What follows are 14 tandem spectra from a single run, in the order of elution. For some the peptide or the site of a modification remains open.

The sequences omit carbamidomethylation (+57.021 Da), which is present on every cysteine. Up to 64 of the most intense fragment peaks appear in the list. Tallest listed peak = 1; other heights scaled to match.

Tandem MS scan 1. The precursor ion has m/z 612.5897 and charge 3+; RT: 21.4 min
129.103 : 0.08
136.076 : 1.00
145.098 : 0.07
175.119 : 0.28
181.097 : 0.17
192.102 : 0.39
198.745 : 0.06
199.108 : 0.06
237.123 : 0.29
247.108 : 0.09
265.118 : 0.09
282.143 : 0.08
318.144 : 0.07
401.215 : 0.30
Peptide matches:
1. YTATYYDASM[Oxidation]HDPER (prob. 0.60)
Peak annotations: 136.076 (Imm-Y); 175.119 (y1); 192.102 (y3-H2O(2+)); 237.123 (a2); 247.108 (b2-H2O); 265.118 (b2); 318.144 (b3-H2O); 401.215 (y3)

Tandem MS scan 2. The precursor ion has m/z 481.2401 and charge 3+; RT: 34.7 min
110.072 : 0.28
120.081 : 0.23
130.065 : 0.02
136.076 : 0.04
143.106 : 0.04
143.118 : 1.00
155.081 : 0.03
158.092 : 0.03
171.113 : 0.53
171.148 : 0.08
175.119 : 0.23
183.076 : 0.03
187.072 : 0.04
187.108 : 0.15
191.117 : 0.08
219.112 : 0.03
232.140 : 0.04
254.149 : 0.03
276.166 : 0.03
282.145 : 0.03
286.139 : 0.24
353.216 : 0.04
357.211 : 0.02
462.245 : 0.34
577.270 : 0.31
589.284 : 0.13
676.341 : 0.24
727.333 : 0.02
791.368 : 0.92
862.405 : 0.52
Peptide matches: unknown
Some peaks fit a peptide that may have been co-isolated: VADVDWTR (2+, m/z 481.24): 171.113 (b2); 175.119 (y1); 276.166 (y2); 286.139 (b3); 462.245 (y3); 577.270 (y4); 676.341 (y5); 791.368 (y6); 862.405 (y7)

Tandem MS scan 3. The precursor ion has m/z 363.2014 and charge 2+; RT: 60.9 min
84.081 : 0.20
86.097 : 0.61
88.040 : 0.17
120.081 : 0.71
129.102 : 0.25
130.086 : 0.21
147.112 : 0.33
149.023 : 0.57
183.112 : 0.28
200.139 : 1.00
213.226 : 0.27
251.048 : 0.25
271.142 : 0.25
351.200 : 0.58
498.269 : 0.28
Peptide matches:
1. GAVHDVK (prob. 0.65)
Peak annotations: 84.081 (Imm-K-NH3); 88.040 (Imm-D); 129.102 (y1-H2O); 130.086 (y1-NH3); 147.112 (y1); 200.139 (a3); 498.269 (y4)

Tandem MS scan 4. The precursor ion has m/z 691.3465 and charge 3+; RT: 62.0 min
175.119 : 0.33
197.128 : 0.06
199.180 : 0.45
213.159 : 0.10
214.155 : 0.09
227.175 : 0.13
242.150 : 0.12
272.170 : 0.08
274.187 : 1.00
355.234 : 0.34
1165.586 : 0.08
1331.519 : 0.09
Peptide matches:
1. LLQLPEDWQQERM[Oxidation]DVR (prob. 0.90)
Modified residues: oxidation on M13
Peak annotations: 175.119 (y1); 199.180 (a2); 214.155 (internal-LQ-CO); 227.175 (b2); 242.150 (internal-LQ); 274.187 (y2); 355.234 (b3)

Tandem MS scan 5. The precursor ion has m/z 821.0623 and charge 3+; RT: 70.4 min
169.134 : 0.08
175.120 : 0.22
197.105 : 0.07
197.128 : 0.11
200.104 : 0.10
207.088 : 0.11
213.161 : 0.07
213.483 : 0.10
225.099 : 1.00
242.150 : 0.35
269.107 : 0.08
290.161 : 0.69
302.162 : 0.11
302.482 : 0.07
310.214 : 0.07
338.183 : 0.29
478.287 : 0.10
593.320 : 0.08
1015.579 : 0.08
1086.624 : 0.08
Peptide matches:
1. HSLPVLAGDSDAGAFDLSDDRFR (prob. 0.60)
Peak annotations: 169.134 (internal-PV-CO); 175.120 (y1); 197.105 (a2); 197.128 (internal-PV); 200.104 (internal-AGA); 207.088 (b2-H2O); 213.161 (internal-VL); 225.099 (b2); 242.150 (internal-LAG); 310.214 (internal-LPV); 338.183 (b3); 478.287 (y3); 593.320 (y4)

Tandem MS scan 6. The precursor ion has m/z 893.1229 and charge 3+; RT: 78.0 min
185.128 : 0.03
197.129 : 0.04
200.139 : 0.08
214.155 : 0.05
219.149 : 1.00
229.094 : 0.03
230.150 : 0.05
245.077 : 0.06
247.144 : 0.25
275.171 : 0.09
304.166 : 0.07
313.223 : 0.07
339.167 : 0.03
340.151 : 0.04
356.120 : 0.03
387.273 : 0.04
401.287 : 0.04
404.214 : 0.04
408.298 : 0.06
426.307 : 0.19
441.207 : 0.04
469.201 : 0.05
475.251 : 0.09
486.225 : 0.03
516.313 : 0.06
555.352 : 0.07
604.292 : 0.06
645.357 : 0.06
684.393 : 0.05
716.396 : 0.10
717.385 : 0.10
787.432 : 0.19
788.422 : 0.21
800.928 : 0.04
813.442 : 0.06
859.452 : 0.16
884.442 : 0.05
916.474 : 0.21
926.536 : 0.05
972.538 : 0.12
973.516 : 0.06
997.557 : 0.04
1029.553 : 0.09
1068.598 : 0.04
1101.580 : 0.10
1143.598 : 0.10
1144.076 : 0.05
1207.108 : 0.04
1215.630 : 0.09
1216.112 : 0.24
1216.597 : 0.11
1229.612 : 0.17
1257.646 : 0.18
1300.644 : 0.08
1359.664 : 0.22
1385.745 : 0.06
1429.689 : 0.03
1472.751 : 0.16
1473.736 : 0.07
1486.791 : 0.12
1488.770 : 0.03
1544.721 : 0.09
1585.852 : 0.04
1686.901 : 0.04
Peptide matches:
1. FVGSGGNLEETVTKNNLEAAEEIVR as its M+1 isotope (prob. 0.90)
Modified residues: none
Peak annotations: 219.149 (a2); 229.094 (internal-NN); 230.150 (internal-TK); 247.144 (b2); 304.166 (b3); 387.273 (y3); 516.313 (y4); 645.357 (y5); 716.396 (y6); 787.432 (y7); 916.474 (y8); 1029.553 (y9); 1143.598 (y10); 1207.108 (y23-NH3(2+)); 1257.646 (y11); 1385.745 (y12); 1486.791 (y13); 1585.852 (y14); 1686.901 (y15)

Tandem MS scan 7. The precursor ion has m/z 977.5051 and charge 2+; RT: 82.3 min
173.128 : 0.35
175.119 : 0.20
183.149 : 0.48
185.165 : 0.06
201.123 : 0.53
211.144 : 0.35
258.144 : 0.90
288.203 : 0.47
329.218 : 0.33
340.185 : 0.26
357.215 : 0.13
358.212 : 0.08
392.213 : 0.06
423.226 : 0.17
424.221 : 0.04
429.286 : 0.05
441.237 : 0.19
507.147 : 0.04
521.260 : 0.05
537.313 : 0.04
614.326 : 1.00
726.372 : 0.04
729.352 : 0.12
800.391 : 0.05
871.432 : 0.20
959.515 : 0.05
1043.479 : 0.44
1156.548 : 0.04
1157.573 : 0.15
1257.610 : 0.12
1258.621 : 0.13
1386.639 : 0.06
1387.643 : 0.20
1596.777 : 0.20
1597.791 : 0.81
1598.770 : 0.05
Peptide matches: unassigned
Some peaks fit a peptide that may have been co-isolated: SLGVPIETIGDAADPNDLR (2+, m/z 977.00): 175.119 (y1); 201.123 (b2); 258.144 (b3); 288.203 (y2); 357.215 (b4); 614.326 (y5); 729.352 (y6); 800.391 (y7); 871.432 (y8); 1043.479 (y10); 1257.610 (y12); 1596.777 (y15)

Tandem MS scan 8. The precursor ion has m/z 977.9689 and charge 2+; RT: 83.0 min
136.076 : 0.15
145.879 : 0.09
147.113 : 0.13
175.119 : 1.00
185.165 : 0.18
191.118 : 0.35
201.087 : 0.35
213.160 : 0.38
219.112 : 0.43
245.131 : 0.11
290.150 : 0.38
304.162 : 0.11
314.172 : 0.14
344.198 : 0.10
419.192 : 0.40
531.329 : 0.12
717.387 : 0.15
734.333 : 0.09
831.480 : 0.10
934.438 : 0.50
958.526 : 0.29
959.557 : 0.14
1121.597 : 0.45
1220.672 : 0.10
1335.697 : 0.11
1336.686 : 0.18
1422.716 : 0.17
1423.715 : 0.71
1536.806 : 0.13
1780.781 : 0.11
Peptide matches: no reliable match
Some peaks fit a peptide that may have been co-isolated: AFAELSDVYQIADKVER (2+, m/z 977.50): 175.119 (y1); 219.112 (b2); 290.150 (b3); 304.162 (y2); 419.192 (b4); 717.387 (y6); 734.333 (b7); 958.526 (y8); 1121.597 (y9); 1335.697 (y11); 1422.716 (y12)

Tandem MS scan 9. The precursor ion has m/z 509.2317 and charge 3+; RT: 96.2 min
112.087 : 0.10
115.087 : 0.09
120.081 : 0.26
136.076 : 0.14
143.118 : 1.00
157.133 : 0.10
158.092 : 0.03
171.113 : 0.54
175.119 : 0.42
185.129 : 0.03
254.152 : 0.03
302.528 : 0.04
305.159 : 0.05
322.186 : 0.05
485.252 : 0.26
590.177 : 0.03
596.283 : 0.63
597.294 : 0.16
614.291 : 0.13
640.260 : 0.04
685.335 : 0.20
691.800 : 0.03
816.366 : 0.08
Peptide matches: unassigned

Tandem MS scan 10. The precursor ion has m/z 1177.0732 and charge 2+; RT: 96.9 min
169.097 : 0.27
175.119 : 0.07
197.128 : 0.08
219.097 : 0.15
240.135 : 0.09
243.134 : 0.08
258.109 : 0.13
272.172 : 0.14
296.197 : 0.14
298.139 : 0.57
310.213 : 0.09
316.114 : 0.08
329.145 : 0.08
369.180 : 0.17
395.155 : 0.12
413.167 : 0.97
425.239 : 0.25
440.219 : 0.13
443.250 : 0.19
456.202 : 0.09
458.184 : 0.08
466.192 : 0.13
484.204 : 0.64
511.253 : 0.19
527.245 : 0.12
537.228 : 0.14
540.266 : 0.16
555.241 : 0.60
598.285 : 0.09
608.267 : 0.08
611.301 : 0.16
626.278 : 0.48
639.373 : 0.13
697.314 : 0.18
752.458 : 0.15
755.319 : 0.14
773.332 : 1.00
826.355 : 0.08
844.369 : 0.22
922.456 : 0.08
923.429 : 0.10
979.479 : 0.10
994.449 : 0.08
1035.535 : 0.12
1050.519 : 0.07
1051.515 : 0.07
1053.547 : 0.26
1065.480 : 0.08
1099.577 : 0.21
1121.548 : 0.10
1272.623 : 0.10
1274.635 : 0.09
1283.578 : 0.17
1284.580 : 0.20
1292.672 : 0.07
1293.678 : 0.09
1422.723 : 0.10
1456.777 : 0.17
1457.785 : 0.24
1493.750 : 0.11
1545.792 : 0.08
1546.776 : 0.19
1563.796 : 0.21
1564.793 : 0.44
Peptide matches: none found

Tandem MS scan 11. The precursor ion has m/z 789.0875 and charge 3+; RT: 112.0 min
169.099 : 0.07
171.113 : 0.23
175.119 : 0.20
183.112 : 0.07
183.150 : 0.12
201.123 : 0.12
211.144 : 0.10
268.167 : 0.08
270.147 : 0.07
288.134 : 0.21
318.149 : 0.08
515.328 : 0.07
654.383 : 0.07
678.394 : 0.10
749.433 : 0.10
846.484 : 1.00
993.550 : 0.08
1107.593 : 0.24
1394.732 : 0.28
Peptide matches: unidentified

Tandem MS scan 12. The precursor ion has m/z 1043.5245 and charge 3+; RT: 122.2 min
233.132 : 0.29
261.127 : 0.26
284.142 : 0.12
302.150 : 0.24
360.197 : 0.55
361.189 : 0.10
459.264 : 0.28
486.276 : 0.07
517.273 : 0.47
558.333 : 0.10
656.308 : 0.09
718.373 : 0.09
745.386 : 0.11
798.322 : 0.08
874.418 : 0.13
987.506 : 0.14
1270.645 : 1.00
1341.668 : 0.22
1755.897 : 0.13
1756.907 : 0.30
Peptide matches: unassigned

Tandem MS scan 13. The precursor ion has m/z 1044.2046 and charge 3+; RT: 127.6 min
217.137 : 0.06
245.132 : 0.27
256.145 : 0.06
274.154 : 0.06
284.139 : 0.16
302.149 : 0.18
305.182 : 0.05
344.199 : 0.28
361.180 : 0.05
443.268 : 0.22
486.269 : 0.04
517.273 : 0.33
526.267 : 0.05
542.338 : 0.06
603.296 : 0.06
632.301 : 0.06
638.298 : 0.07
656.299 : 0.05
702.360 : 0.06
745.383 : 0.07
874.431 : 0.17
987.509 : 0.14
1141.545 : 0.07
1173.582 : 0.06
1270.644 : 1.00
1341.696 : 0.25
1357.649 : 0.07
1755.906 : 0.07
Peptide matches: unidentified

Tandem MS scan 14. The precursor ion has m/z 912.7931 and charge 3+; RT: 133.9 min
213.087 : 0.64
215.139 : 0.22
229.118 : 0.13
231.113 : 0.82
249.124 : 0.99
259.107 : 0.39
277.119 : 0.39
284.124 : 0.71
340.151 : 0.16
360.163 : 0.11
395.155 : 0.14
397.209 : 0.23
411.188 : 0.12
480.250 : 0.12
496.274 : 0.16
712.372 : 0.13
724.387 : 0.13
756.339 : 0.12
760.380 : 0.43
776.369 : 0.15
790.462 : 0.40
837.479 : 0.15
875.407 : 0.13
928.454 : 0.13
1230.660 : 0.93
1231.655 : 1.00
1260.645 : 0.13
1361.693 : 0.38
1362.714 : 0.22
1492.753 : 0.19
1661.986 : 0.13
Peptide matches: unidentified

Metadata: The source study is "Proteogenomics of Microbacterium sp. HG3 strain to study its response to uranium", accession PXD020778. Sample origin: Microbacterium sp. Proteins were separated by SDS-PAGE, gel bands were excised and digested with trypsin, and peptides were analysed by nanoLC-MS/MS with a 180-min gradient on a Q Exactive HF. Sample conditions: strain: HG3. Protease used: trypsin. Analysis was carried out on Q Exactive HF.